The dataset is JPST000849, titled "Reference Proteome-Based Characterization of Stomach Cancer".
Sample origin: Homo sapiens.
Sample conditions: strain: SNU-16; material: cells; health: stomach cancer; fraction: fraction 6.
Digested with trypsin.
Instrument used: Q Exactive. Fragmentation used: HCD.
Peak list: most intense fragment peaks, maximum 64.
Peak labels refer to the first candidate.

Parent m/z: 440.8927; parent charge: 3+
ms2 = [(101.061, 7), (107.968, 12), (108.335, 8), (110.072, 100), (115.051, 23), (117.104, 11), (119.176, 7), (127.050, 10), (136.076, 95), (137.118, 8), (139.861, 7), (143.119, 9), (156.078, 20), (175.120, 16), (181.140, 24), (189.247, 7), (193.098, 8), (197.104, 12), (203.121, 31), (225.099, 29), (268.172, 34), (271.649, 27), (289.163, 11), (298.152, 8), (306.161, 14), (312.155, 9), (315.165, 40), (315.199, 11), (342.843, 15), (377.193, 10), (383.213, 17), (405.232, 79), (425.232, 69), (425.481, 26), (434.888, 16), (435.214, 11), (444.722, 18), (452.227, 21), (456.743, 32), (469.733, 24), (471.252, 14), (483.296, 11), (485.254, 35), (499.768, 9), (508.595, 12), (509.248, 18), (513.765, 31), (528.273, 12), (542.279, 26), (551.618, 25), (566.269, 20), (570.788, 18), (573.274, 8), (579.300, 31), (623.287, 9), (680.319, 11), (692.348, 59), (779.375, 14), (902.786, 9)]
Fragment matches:
181.14: y1
268.17: y2
405.23: y3
203.12: y3^2
271.65: y4^2
315.17: y5^2
469.73: y8^2
579.30: y10^2
383.21: b3
289.16: b5^2
692.35: b6
779.38: b7
306.16: y5-H2O^2
570.79: y10-NH3^2
193.10: a2
434.89: precursor-H2O^3
435.21: precursor-NH3^3
197.10: int(SH-CO)
225.10: int(SH)
110.07: immonium H
136.08: immonium Y
Candidate: YGR[Label:13C(6)]PPDSHHSR[Label:13C(6)]
Match probability: 0.99
Also possible: none in contention
Error: +3.1 ppm | Intensity explained: 53% | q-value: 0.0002 | Protein match: Serine/arginine-rich splicing factor 2 (SRSF2, Q01130) | Position in protein: 92-102 | Protein's organism: Homo sapiens | Order taken from the database: G2-R3